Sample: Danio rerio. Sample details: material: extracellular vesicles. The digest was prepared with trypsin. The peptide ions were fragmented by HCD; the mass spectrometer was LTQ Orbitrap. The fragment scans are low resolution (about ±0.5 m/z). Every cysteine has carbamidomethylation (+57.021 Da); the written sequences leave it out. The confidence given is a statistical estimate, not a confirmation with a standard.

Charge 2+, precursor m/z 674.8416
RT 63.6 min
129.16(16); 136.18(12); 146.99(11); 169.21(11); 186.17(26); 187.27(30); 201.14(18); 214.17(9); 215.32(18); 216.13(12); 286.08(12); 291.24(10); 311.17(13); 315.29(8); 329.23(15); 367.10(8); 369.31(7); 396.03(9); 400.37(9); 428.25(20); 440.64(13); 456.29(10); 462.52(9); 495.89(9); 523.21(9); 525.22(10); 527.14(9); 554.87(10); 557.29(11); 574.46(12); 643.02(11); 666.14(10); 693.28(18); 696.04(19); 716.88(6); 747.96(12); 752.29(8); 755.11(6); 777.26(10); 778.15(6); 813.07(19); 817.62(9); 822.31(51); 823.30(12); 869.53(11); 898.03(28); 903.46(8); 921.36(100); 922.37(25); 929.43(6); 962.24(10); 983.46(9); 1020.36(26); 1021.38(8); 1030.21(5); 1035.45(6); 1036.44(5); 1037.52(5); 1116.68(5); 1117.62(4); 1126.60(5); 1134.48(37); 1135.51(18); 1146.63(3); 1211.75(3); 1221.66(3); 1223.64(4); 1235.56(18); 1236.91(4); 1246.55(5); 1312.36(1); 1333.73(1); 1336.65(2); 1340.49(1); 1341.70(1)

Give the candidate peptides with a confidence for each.
ITNVVESWEGSK
Reliability: 0.99

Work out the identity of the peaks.
129.16 → y1-H2O
146.99 → y1
291.24 → y3
311.17 → b3-H2O
329.23 → b3
428.25 → b4
527.14 → b5
666.14 → precursor-H2O 2+
693.28 → y6
822.31 → y7
823.30 → y7 iso1
903.46 → y8-H2O
921.36 → y8
922.37 → y8 iso1
929.43 → b8
1020.36 → y9
1021.38 → y9 iso1
1134.48 → y10
1135.51 → y10 iso1
1235.56 → y11

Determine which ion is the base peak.
m/z 921.36 represents y8, namely the last 8 residues (VESWEGSK), charge 1+.

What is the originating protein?
Uncharacterized protein isoform X1 (elapor2a, A0AB32T786), residues 517 to 528.

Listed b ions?
b3, b4, b5 and b8.